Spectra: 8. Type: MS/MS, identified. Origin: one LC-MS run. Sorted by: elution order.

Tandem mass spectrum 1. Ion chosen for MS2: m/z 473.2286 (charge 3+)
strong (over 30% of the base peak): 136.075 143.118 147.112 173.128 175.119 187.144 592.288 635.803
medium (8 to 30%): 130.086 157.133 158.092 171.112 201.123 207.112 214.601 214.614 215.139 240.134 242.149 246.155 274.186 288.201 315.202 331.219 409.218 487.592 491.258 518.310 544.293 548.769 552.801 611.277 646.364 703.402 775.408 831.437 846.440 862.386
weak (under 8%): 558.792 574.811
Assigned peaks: imm(Y) 136.075, y1-NH3 158.092, internal IS-CO 173.128, y1 175.119, internal TI-CO 187.144, internal IS 201.123, a2 207.112, internal TI 215.139, y2 246.155, y3 409.218, y8^2 491.258, y9^2 548.769, y10^2 592.288, y5 611.277, y11^2 635.803
First choice: FSSDRTISDYAR
Match confidence: very high

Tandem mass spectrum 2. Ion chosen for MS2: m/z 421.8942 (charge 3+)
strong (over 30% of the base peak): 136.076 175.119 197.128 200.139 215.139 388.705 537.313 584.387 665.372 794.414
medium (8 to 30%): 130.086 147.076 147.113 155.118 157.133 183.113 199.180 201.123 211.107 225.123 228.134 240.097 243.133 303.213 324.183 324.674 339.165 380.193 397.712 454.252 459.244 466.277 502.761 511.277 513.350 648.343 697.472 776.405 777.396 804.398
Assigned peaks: imm(Y) 136.076, y1 175.119, internal LN-CO 200.139, a2 215.139, b2-H2O 225.123, internal LN 228.134, b2 243.133, y2 303.213, y5-NH3^2 324.674, b3-H2O 339.165, y6-H2O^2 388.705, y6^2 397.712, y7^2 454.252, y3 466.277, y8-NH3^2 502.761, y8^2 511.277, y4 537.313, y5-NH3 648.343, y5 665.372, y6-H2O 776.405, y6 794.414
First choice: ELNIEQAYKR
Match confidence: very high

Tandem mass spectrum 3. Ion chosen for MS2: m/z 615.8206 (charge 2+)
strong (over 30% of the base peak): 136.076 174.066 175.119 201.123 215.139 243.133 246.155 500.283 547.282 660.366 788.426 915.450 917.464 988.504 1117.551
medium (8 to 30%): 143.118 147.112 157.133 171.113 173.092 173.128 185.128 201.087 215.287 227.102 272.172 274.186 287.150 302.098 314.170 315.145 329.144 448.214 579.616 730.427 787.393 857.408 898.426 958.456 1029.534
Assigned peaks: internal EA-CO 173.092, y1 175.119, internal EA 201.087, a2 215.139, b2 243.133, y2 246.155, b3 314.170, internal AEQ 329.144, y4 448.214, y5 547.282, y6 660.366, y7 788.426, y8 917.464, y9 988.504, y10 1117.551
First choice: IEAEQIVSDAR
Match confidence: very high

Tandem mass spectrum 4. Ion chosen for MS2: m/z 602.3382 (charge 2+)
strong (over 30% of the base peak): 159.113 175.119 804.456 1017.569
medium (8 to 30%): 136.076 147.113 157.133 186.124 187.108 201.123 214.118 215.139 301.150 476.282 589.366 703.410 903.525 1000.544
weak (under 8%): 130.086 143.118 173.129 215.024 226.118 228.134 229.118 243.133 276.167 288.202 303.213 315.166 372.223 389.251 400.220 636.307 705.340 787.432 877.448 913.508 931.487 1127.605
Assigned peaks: a2 159.113, internal VT-CO 173.129, y1 175.119, internal VN-CO 186.124, b2 187.108, internal VT 201.123, internal VN 214.118, internal LT 215.139, internal NL 228.134, y2 276.167, b3 301.150, internal NVT 315.166, y3-NH3 372.223, y3 389.251, b4 400.220, y4 476.282, y5 589.366, y6 703.410, y7-NH3 787.432, y7 804.456, y8 903.525, y9-NH3 1000.544, y9 1017.569
First choice: SVNVTNLSLTR
Match confidence: very high

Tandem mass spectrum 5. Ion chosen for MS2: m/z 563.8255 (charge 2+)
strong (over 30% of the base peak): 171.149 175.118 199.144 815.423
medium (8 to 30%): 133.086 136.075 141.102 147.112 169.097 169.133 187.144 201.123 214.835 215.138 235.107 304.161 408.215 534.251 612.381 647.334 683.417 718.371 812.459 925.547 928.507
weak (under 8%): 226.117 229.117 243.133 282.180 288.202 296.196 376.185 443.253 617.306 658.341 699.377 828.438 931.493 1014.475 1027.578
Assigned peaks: internal PA-CO 141.102, internal PA 169.097, a2 171.149, y1 175.118, internal LT-CO 187.144, b2 199.144, internal LT 215.138, internal LPA 282.180, y2 304.161, y7^2 408.215, y4 534.251, y5 647.334, y6 718.371, y7 815.423, y8 928.507, y9 1027.578
First choice: VVLPALTEER
Match confidence: very high

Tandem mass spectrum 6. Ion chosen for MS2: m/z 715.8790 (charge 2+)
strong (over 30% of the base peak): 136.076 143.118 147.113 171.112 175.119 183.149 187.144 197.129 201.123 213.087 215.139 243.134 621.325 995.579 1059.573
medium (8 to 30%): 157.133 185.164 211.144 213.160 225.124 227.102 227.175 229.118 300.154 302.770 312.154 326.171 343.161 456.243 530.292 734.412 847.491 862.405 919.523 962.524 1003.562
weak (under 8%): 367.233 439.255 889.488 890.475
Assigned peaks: y1 147.113, a2 215.139, b2-H2O 225.124, b2 243.134, internal PDL 326.171, internal PDLI 439.255, y9^2 530.292, y5 621.325, y6 734.412, y7 847.491, y8 962.524, y9-CH4SO 995.579, y9 1059.573
First choice: ELEPDLIIM[Oxidation]DVK
Match confidence: very high

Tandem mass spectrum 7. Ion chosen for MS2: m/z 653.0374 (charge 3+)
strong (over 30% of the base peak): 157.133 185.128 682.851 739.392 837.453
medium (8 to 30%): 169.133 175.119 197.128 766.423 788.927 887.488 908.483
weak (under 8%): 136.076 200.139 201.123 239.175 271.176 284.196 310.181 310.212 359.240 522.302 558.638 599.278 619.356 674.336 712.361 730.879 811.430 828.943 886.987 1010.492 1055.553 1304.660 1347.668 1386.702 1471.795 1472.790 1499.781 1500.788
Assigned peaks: imm(Y) 136.076, a2 157.133, internal VP-CO 169.133, y1 175.119, b2 185.128, internal VP 197.128, y2-NH3 271.176, b3 284.196, y5^2 310.181, internal LVP 310.212, y3 359.240, y4 522.302, y14^3 558.638, internal PTRED 599.278, y5 619.356, y11-NH3^2 674.336, y11^2 682.851, y12-NH3^2 730.879, y12^2 739.392, y6 766.423, y13^2 788.927, y14-NH3^2 828.943, y14^2 837.453, y15^2 886.987, y15^2 isotope 887.488, y8 1010.492, y11-NH3 1347.668
First choice: ALVPVLPTREDFPYAIR
Match confidence: very high

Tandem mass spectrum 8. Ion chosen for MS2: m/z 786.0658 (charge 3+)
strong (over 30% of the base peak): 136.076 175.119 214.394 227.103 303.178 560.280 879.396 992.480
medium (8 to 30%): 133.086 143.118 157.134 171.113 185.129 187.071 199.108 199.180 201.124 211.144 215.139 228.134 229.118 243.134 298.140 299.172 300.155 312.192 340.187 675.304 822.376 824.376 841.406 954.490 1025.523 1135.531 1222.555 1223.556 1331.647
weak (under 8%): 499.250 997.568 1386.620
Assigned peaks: a2 143.118, internal IA-CO 157.134, b2 171.113, y1 175.119, internal IA 185.129, internal DA 187.071, internal PE-CO 199.108, internal DI-CO 201.124, internal EI-CO 215.139, internal PE 227.103, internal DI 229.118, internal EI 243.134, internal APE 298.140, y2 303.178, internal PEI 340.187, b5 499.250, y5 560.280, y6 675.304, y7 822.376, b8-NH3 824.376, b8 841.406, y8 879.396, b9 954.490, y9 992.480, b10 1025.523
First choice: AVDNVNDIIAPEIIGFDAADQR
Match confidence: very high

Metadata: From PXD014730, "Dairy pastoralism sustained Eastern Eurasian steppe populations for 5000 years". Conditions of this sample: organism: Homo sapiens (ancient); material: dental calculus; extract: demineralized, SP3 protein extraction. Proteolytic enzyme: trypsin. The instrument in this experiment was Q Exactive.